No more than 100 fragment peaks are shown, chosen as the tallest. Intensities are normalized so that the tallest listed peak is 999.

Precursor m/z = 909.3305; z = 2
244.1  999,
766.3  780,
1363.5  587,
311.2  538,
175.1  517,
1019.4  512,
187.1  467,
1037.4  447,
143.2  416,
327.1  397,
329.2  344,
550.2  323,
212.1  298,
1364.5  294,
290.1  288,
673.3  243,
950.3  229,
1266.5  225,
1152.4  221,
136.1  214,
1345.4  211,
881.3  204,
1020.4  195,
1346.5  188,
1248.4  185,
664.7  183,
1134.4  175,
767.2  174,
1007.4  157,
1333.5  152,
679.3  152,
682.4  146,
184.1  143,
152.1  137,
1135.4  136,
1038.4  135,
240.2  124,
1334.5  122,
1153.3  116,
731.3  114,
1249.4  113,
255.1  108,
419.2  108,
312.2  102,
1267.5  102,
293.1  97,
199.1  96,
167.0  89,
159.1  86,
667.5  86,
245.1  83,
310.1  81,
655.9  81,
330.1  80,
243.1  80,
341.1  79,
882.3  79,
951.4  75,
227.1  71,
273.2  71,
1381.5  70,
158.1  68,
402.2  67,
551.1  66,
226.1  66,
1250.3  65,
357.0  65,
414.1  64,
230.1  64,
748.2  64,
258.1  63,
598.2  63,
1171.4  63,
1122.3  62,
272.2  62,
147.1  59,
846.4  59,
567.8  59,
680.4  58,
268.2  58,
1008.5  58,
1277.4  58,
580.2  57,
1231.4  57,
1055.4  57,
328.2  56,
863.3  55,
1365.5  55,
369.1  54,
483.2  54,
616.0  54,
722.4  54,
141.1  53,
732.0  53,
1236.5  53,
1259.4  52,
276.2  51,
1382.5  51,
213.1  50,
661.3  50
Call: ADGIPNDSS[Phospho]DSEMEDR
Match probability: 0.75
Not ruled out: ADGIPNDS[Phospho]SDSEMEDR (0.20)
The fragments leave the site open.
Protein: 3'-5' RNA helicase YTHDC2 (Ythdc2, B2RR83); Position in protein: 1097-1112; Taxon: Mus musculus; Measured neutral mass: 1816.646 Da
Annotation, taking the likeliest candidate: {"158.1": "y1-NH3+", "159.1": "a2+", "175.1": "y1+", "187.1": "b2+", "226.1": "b3-H2O+", "227.1": "b3-NH3+", "244.1": "b3+", "272.2": "y2-H2O+", "273.2": "y2-NH3+", "290.1": "y2+", "329.2": "a4+", "357.0": "b4+", "402.2": "y3-NH3+", "419.2": "y3+", "550.2": "y4+", "551.1": "y4+ isotope", "661.3": "y5-H2O+", "679.3": "y5+", "680.4": "y5+ isotope", "682.4": "y12-H3PO4++", "731.3": "y12++", "748.2": "y6-H2O+", "766.3": "y6+", "767.2": "y6+ isotope", "863.3": "y7-H2O+", "881.3": "y7+", "882.3": "y7+ isotope", "950.3": "y8-H3PO4+", "951.4": "y8-H3PO4+ isotope", "1037.4": "y9-H3PO4+", "1038.4": "y9-H3PO4+ isotope", "1122.3": "b11-NH3+", "1135.4": "y9+", "1152.4": "y10-H3PO4+", "1153.3": "y10-H3PO4+ isotope", "1266.5": "y11-H3PO4+", "1267.5": "y11-H3PO4+ isotope", "1363.5": "y12-H3PO4+", "1381.5": "b13-H2O+"}

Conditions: The sample originates from Mus musculus. For these measurements the instrument was Orbitrap Fusion Lumos. Fragment m/z values are accurate only to about 0.5.